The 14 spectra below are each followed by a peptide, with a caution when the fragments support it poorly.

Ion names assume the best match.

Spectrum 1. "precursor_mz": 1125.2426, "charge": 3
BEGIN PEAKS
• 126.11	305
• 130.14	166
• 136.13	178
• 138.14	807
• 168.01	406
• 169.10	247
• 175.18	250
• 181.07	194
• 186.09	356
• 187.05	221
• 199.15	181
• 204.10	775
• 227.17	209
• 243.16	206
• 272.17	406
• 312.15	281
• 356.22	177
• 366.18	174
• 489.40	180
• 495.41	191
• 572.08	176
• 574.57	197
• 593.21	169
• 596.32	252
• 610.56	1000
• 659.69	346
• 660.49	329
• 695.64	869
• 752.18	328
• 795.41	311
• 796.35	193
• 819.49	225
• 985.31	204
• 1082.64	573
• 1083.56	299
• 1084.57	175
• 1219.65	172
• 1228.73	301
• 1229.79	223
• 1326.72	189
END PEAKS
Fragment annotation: nothing assigned
Rank 1: no reliable match

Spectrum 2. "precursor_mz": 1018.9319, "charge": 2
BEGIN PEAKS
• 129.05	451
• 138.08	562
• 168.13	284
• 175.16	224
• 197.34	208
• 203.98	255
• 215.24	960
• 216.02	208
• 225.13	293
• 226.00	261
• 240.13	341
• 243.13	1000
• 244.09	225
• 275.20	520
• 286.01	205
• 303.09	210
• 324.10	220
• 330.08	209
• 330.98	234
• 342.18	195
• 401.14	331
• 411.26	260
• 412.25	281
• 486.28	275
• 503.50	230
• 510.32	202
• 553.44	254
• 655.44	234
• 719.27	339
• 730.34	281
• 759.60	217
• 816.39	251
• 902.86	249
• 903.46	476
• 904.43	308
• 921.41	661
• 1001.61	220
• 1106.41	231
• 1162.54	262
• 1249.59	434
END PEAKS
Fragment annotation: 129.05 [y1-H2O], 215.24 [a2], 225.13 [b2-H2O], 243.13 [b2], 275.20 [y2], 324.10 [b3-H2O], 342.18 [b3], 401.14 [a4], 411.26 [b4-H2O], 486.28 [y4-NH3], 503.50 [y4], 553.44 [y10-H3PO4^2], 719.27 [y6], 816.39 [b9-H2O or y7-H2O], 903.46 [y8-H3PO4], 904.43 [y8-H3PO4 M+1], 921.41 [b10], 1001.61 [y8], 1162.54 [y11-H3PO4], 1249.59 [y12-H3PO4]
Rank 1: ELVSSSSSGSDS(ph)DSEVEKK [0.50]; or ELVSSSSSGS(ph)DSDSEVEKK [0.25]; or ELVSSSSS(ph)GSDSDSEVEKK [0.10]; or ELVSSSSSGSDSDS(ph)EVEKK [0.10]
Protein: Activated RNA polymerase II transcriptional coactivator p15 (Sub1, P11031)
Residues: 6-24

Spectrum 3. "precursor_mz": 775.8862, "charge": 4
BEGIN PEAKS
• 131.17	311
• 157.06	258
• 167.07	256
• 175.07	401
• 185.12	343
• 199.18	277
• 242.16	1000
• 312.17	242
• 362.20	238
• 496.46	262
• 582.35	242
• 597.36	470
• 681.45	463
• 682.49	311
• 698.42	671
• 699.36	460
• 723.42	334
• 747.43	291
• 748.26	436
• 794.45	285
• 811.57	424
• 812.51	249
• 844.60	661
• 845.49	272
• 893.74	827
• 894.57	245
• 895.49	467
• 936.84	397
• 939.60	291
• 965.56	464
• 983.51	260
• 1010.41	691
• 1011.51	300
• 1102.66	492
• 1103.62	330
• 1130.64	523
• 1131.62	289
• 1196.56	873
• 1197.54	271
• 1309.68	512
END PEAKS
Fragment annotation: nothing assigned
Rank 1: not identified

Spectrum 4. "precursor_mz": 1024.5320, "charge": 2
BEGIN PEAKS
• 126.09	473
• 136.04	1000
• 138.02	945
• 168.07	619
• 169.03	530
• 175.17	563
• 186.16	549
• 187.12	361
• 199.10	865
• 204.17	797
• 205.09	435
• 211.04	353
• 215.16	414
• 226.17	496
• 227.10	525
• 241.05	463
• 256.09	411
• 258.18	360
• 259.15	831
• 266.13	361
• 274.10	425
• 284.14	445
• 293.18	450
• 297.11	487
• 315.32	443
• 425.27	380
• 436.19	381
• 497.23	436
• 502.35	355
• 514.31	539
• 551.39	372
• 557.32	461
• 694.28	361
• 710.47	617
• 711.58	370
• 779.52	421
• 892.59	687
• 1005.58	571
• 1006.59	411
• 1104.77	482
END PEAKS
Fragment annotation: 175.17 [y1], 199.10 [a2], 227.10 [b2], 284.14 [b3], 502.35 [b5], 514.31 [y4], 710.47 [y6], 711.58 [y6 M+1], 779.52 [y7-H3PO4], 892.59 [y8-H3PO4], 1005.58 [y9-H3PO4], 1006.59 [y9-H3PO4 M+1], 1104.77 [y10-H3PO4]
Rank 1: LLGSMDEVVLLS(ph)PVPELR picked at isotope +1 [0.99]
Monoisotopic mass: 2046.0472 Da
Backbone bonds with an ion: 6 of 17
Protein: Anaphase-promoting complex subunit 1 (Anapc1, P53995)
Residues: 544-561

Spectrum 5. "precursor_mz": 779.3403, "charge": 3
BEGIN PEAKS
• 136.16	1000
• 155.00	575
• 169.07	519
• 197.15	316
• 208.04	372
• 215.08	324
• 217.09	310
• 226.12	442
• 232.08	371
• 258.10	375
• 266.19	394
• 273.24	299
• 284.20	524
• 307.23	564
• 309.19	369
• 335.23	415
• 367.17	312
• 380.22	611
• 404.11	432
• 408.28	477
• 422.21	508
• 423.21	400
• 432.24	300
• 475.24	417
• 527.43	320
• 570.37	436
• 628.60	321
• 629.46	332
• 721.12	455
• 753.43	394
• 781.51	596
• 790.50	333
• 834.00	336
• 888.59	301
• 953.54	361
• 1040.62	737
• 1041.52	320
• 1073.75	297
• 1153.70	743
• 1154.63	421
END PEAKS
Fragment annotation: nothing assigned
Rank 1: unidentified

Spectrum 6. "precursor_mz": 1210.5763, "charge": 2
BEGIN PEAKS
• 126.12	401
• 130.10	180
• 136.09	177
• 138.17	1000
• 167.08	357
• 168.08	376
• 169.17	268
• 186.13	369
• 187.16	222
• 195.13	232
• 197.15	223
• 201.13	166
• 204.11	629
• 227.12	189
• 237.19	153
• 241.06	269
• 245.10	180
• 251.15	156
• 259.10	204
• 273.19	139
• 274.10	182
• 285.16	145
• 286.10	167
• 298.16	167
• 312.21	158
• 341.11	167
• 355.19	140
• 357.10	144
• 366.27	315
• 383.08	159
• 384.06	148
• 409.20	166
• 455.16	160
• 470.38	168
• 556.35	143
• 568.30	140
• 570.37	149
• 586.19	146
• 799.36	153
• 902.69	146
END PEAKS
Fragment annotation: nothing assigned
Rank 1: none found

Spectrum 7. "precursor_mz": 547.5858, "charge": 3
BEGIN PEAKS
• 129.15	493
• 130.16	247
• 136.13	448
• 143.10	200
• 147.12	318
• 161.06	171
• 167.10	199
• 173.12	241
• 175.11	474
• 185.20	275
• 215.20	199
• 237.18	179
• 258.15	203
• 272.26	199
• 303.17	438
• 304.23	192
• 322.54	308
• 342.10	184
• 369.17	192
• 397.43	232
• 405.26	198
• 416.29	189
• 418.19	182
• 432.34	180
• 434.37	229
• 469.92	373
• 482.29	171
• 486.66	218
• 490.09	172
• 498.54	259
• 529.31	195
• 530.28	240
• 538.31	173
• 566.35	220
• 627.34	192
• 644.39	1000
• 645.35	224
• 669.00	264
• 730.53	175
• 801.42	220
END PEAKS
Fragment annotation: 136.13 [Imm-Y], 161.06 [a2], 175.11 [y1], 258.15 [b3-H2O], 303.17 [y2], 322.54 [y5^2], 416.29 [y3], 469.92 [y8^2], 529.31 [y4], 730.53 [y6], 801.42 [y7]
Rank 1: STSS(ph)PYHASNLLQR [0.45]; or STS(ph)SPYHASNLLQR [0.20]; or ST(ph)SSPYHASNLLQR [0.20]; or S(ph)TSSPYHASNLLQR [0.15]
Protein: Inactive tyrosine-protein kinase PEAK1 (Peak1, Q69Z38)
Residues: 874-887

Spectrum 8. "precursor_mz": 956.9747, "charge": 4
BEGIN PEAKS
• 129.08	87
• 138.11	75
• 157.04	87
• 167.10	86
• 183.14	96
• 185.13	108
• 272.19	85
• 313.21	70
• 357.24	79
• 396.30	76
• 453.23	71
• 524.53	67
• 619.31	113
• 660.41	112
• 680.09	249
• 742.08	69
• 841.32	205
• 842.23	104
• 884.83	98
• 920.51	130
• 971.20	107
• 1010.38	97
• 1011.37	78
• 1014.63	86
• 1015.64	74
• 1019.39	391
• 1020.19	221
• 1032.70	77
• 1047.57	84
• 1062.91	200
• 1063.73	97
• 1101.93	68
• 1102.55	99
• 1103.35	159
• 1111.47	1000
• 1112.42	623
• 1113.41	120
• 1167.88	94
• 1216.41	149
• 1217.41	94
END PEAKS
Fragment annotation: nothing assigned
Rank 1: no confident match

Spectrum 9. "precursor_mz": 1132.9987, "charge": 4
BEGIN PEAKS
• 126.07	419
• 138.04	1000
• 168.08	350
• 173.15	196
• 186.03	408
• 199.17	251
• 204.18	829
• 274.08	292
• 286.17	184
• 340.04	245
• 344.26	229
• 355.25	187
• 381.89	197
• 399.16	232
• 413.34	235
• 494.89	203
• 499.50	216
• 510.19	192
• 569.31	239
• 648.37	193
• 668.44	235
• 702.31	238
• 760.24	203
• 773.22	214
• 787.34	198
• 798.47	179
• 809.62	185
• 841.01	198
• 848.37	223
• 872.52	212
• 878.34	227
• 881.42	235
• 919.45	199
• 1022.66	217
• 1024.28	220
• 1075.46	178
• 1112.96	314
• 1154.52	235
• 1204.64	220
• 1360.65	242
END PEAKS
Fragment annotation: nothing assigned
Rank 1: no peptide assigned

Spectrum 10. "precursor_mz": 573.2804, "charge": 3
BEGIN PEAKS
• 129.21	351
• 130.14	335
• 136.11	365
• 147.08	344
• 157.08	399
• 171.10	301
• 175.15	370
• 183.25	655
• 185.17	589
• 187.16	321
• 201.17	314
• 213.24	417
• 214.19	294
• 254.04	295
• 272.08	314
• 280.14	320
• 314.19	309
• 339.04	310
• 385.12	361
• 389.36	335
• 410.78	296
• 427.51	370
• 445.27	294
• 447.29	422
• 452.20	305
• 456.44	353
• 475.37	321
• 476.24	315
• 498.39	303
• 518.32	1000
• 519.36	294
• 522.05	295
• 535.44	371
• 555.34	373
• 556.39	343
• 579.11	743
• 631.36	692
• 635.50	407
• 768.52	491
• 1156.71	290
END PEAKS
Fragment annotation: nothing assigned
Rank 1: unidentified

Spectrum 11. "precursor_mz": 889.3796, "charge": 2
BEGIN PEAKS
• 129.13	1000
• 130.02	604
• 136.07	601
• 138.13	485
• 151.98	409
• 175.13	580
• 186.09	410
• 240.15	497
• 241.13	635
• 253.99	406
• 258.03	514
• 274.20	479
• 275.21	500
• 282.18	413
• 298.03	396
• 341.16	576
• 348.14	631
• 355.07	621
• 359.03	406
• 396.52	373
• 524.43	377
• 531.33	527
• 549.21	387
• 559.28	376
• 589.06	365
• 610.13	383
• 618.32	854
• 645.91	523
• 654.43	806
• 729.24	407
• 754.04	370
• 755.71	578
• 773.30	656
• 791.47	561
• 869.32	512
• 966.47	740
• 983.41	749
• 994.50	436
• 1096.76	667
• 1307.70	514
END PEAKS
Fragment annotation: 175.13 [y1], 258.03 [b3-H3PO4], 274.20 [y2], 531.33 [y4], 618.32 [y5], 654.43 [y11^2], 869.32 [y7], 983.41 [y8], 1096.76 [y9], 1307.70 [y11]
Rank 1: TSS(ph)DPNLNNHSQEVR [0.45]; or TS(ph)SDPNLNNHSQEVR [0.35]; or T(ph)SSDPNLNNHSQEVR [0.20]
Protein: Phosphatidylinositol-3,5-bisphosphate 3-phosphatase MTMR4 (Mtmr4, Q91XS1)
Residues: 627-641

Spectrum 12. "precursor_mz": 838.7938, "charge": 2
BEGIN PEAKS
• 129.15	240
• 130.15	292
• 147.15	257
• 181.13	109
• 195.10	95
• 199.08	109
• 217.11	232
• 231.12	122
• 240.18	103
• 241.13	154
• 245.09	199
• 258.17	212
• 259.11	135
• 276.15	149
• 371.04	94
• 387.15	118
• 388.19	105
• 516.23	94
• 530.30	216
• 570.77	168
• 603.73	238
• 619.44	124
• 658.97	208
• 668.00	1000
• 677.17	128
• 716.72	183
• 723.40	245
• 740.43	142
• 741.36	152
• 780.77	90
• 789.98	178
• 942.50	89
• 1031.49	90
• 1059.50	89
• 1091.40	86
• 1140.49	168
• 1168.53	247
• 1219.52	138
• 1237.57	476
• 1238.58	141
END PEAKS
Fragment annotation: nothing assigned
Rank 1: no peptide assigned

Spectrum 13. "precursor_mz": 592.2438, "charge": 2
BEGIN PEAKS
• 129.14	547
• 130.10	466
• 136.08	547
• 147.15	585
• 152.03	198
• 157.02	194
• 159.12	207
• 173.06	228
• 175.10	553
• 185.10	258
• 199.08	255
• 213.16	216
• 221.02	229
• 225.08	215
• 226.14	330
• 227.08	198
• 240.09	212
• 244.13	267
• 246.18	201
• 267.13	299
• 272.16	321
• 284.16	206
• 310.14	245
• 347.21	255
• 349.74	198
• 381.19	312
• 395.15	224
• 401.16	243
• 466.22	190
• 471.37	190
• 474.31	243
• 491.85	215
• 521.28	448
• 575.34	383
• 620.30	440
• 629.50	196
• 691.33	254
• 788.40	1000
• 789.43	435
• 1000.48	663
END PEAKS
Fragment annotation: nothing assigned
Rank 1: no reliable match

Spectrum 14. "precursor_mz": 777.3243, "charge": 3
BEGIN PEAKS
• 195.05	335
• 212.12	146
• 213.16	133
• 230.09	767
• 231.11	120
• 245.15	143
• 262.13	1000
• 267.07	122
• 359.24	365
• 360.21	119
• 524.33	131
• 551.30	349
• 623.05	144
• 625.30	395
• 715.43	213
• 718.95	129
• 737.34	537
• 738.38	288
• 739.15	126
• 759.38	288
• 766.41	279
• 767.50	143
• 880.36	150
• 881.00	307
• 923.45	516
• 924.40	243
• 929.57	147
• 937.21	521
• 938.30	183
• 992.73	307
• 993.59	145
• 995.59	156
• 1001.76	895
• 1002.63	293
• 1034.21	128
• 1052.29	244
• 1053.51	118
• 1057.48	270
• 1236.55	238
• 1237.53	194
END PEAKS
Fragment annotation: nothing assigned
Rank 1: none found

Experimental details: The origin of the sample is Mus musculus. Instrument of acquisition: Orbitrap Fusion Lumos. The fragment scans are low resolution (about ±0.5 m/z).